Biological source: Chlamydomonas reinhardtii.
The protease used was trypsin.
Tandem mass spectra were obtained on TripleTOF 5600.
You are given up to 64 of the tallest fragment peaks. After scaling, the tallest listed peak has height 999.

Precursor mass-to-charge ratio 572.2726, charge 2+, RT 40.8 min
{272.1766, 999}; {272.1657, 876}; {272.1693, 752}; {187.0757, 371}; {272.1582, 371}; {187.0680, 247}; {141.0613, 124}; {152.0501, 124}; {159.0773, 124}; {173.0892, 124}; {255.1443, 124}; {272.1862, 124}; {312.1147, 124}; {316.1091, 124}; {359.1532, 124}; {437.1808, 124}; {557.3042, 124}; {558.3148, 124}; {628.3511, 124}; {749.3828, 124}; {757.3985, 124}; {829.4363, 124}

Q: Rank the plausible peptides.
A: GEEAEAAVDPR
How sure: 0.99

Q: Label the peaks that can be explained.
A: 272.1693 y2; 187.0680 b2; 159.0773 a2; 255.1443 y2-NH3; 316.1091 b3; 557.3042 y5; 628.3511 y6; 757.3985 y7